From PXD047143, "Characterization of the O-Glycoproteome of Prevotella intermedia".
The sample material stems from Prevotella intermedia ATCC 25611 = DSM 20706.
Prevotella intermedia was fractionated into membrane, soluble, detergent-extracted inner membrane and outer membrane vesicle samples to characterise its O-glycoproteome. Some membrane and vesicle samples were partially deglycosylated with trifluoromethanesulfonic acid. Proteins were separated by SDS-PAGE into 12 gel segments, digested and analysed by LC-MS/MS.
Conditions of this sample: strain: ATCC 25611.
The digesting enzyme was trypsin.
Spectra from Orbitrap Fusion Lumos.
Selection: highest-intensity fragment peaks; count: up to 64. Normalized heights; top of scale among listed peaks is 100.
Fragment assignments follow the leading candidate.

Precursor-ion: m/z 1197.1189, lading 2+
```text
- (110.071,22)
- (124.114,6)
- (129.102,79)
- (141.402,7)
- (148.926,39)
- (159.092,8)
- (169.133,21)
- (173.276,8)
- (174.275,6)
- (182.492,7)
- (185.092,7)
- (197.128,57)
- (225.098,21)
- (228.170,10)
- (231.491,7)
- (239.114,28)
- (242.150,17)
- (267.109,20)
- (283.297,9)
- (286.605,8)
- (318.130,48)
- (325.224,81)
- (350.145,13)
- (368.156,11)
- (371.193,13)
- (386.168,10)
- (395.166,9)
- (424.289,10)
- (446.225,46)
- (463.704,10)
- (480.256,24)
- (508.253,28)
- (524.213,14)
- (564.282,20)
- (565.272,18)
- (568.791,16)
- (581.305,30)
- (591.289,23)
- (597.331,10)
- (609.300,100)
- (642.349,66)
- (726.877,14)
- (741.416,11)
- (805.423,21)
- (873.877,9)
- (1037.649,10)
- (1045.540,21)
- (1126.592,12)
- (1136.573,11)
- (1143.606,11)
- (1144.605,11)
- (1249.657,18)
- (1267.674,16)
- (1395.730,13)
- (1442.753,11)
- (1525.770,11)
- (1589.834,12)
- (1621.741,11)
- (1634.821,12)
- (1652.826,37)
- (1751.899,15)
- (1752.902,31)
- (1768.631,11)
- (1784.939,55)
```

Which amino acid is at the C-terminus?
Aspartate, symbol D.

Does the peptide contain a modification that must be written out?
No, there is none to report.

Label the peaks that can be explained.
y3 = 318.130 | y4 = 446.225 | y6 = 642.349 | y7 = 741.416 | y17 = 1784.939 | b2 = 242.150 | b3 = 371.193 | b4 = 508.253 | b5 = 609.300 | b7 = 805.423 | b11 = 1267.674 | b12 = 1395.730 | b13 2+ = 726.877 | b15 = 1652.826 | b16 = 1751.899 | b5-H2O = 591.289 | b10-H2O = 1136.573 | b11-H2O = 1249.657 | b15-H2O = 1634.821 | a4 = 480.256 | a5 = 581.305 | int. PV-CO = 169.133 | int. PS = 185.092 | int. PV = 197.128 | int. VK = 228.170 | int. HT = 239.114 | int. EH = 267.109 | int. PVK = 325.224 | int. EHT-H2O = 350.145 | int. EHT = 368.156 | int. QGAE = 386.168 | int. QEH = 395.166 | int. VPVK = 424.289 | imm. H = 110.071

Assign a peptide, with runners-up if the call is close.
LQEHTPVFTTIQGAEVPVKPSD
Estimated confidence: very strong, 99%
Next best: none close

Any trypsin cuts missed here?
No missed sites.

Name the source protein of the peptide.
Chain-length determining protein (CTM59_02890, A0A2M8TM95), residues 296 to 317.